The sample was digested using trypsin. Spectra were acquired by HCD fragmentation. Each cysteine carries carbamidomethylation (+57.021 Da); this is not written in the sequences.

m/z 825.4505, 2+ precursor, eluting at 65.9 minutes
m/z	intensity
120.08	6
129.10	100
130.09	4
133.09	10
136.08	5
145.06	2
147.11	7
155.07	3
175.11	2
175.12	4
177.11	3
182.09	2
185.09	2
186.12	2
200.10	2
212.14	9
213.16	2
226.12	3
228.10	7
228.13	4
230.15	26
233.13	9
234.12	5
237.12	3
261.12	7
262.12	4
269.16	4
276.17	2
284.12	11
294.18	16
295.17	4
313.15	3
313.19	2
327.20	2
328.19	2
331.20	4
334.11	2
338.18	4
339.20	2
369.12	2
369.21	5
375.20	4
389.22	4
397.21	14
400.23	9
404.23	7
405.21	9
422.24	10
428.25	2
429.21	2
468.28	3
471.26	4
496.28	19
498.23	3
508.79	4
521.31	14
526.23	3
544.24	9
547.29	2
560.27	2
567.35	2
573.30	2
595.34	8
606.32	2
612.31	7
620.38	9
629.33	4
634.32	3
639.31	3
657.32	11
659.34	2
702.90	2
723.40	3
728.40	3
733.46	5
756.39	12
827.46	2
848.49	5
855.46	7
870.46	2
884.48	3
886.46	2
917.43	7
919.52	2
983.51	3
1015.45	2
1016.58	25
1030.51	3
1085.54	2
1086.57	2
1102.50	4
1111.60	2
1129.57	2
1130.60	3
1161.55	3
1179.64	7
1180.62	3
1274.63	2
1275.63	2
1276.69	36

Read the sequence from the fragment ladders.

The precursor m/z of 825.4505 at charge 2+ translates to a neutral mass of 1648.886 Da.

y ladder, read from the C-terminal end, beginning with water plus a proton (19.018):
y1 147.11: +128.09 = K
y2 294.18: +147.07 = F
y3 422.24: +128.06 = Q
y4 521.31: +99.07 = V
y5 620.38: +99.07 = V
y6 733.46: +113.08 = L/I
y7 848.49: +115.03 = D
y8 919.52: +71.03 = A
y9 1016.58: +97.06 = P
y10 1179.64: +163.06 = Y
y11 1276.69: +97.05 = P
From the final y ion to the full peptide (MH+): 373.20 = residues not identified by this step

b series, N-terminal residue first, counted from a proton (1.007):
b 145.06: +144.05 = a mass that would fit G + S
b 471.26: +326.20 = residues not identified by this step
b 634.32: +163.06 = Y
b 917.43: +283.11 = residues not identified by this step
b 1030.51: +113.08 = L/I

Given the precursor mass, the b ion at 145.06 and the y ion at 1276.69 break bonds that are 229.15 apart: a mass that would fit K + T

Combined: (144.05 Da)(229.15 Da)PYPADLVVQFK. These steps give only the mass of each gap. Mass does not tell L from I, so L stands for either.

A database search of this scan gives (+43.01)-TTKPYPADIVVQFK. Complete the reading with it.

- (+43.01)-T: calculated 144.053, observed 144.05
- TK: calculated 229.143, observed 229.15
The whole peptide comes to 1648.882 Da, against 1648.886 measured.

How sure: confident, 99%
Peak labels:
  129.10 y1-H2O
  1276.69 y11
  1016.58 y9
  496.28 int. PADIV
  294.18 y2
  521.31 y4
  397.21 int. PADI
  284.12 int. PAD
  657.32 int. PYPADI
  422.24 y3
  544.24 int. PYPAD
  405.21 y3-NH3
  620.38 y5
  595.34 int. PADIVV
  404.23 y3-H2O
  228.10 b2-H2O
  917.43 b8
  147.11 y1
  1179.64 y10
  120.08 imm(F)
  733.46 y6
  848.49 y7
  136.08 imm(Y)
  130.09 y1-NH3
  375.20 int. VQF
  508.79 y9++
  389.22 int. KPY
  471.26 b4
  1030.51 b9
  634.32 b5
  327.20 int. TKP
  702.90 y12++
  429.21 int. PYPA
  919.52 y8
  328.19 int. DIV
  145.06 b1
  606.32 b11-NH3++
  276.17 y2-H2O